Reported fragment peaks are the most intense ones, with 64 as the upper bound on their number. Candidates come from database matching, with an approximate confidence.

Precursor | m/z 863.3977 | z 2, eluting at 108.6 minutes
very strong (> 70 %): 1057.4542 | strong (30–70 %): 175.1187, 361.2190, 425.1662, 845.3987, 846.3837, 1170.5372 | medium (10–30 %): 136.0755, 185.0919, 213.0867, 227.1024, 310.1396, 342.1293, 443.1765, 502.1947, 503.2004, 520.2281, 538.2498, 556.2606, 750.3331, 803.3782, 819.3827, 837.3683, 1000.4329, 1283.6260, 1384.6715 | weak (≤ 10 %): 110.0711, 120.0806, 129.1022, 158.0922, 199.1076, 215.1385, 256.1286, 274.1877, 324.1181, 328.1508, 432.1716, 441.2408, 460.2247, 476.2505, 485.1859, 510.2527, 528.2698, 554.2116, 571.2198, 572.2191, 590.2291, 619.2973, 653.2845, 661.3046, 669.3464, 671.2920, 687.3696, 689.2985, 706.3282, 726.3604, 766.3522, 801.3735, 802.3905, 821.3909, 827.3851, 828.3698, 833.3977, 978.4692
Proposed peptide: DPETLLGYSMVGC(+57.02)QR
Est. probability: 99%
Mods: carbamidomethylation on C13 | Calculated mass: 1724.7862 Da | Error: -3.1 ppm | Source protein: Fatty acid synthase (Fasn, P19096) | Taxon: Mus musculus | Measured neutral mass: 1724.781 Da | Order not fixed by the main ion series: D1-P2, G12-Q14
Assignments: y1 = 175.1187; y4 = 520.2281; y5 = 619.2973; y6 = 750.3331; y7 = 837.3683; y8 = 1000.4329; y9 = 1057.4542; y10 = 1170.5372; y11 = 1283.6260; y12 = 1384.6715; b2 = 213.0867; b3 = 342.1293; b4 = 443.1765; b5 = 556.2606; b6 = 669.3464; b7 = 726.3604; y1-NH3 = 158.0922; y4-NH3 = 503.2004; b3-H2O = 324.1181; b4-H2O = 425.1662; b5-H2O = 538.2498; a2 = 185.0919; a5 = 528.2698; internal PE-CO = 199.1076; internal TL = 215.1385; internal PE = 227.1024; internal PET-H2O = 310.1396; internal PET = 328.1508; imm Y = 136.0755

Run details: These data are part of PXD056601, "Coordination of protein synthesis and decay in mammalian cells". Taxon: Mus musculus. Protease used: trypsin. The instrument was Orbitrap Exploris 480, and the fragmentation method was HCD.